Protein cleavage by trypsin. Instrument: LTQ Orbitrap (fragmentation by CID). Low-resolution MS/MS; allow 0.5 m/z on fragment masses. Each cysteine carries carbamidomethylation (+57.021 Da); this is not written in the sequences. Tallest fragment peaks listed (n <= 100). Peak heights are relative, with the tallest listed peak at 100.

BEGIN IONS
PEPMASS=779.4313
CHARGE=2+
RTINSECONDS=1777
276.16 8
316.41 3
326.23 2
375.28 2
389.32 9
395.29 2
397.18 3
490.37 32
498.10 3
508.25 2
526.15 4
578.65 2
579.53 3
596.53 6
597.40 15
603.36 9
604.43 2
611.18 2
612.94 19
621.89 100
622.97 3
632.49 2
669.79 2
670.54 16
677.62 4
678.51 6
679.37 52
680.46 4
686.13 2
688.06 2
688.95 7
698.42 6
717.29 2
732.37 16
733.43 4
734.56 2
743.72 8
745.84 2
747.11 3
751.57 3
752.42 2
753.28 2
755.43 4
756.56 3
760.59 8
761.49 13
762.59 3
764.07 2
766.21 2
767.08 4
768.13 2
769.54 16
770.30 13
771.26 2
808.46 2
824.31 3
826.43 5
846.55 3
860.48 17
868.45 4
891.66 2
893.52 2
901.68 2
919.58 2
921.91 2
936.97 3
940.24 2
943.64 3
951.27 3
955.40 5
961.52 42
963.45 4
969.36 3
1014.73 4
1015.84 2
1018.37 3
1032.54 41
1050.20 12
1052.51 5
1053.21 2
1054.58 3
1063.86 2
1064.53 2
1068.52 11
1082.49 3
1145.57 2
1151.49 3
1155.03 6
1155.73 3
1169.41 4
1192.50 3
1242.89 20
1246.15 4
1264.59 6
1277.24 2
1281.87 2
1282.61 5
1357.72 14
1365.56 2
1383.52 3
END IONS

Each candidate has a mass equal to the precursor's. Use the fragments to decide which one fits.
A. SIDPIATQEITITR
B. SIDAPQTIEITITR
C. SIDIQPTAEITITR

Candidate A. How many b and y ions match? 23 for A, 16 for B and 17 for C.

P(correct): 99%
Fragment assignments: y2 (276.16), y3 (389.32), y4 (490.37), y5 (603.36), y6 (732.37), y7 (860.48), y8 (961.52), y9 (1032.54), y10 (1145.57), y11 (1242.89), y11 2+ (621.89), y12 (1357.72), y12 2+ (679.37), b6 (597.40), b7 (698.42), b8 (826.43), b9 (955.40), b10 (1068.52), b12 (1282.61), y11-H2O 2+ (612.94), y12-H2O 2+ (670.54), b4-H2O (395.29), b5-H2O (508.25), b8-H2O (808.46), b11-H2O (1151.49), b12-H2O (1264.59), y5 13C (604.43), y6 13C (733.43)